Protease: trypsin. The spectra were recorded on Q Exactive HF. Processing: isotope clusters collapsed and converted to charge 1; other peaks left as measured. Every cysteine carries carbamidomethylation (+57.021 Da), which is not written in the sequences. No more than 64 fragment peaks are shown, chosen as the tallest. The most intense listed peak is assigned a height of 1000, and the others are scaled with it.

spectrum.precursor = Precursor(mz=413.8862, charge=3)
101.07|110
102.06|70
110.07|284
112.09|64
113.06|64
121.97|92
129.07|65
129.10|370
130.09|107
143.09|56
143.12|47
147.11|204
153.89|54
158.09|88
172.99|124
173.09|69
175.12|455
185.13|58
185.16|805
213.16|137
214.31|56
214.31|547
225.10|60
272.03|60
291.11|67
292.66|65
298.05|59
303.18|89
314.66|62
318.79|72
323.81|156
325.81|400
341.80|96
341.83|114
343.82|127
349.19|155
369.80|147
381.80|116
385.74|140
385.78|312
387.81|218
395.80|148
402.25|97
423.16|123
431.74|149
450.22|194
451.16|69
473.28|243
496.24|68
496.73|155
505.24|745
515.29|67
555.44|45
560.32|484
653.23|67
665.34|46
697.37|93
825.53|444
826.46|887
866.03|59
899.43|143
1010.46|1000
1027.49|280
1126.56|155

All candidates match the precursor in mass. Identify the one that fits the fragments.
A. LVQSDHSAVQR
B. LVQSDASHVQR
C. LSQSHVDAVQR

The answer is LVQSDHSAVQR, option A.

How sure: 99%
Ions assigned:
* 101.07 = imm. Q
* 110.07 = imm. H
* 112.09 = imm. R-NH3
* 158.09 = y1-NH3+
* 175.12 = y1+
* 185.16 = a2+
* 213.16 = b2+
* 225.10 = internal HS
* 303.18 = y2+
* 349.19 = y6++
* 402.25 = y3+
* 450.22 = y8++
* 473.28 = y4+
* 505.24 = y9-H2O++
* 560.32 = y5+
* 697.37 = y6+
* 899.43 = y8+
* 1010.46 = y9-NH3+
* 1027.49 = y9+
* 1126.56 = y10+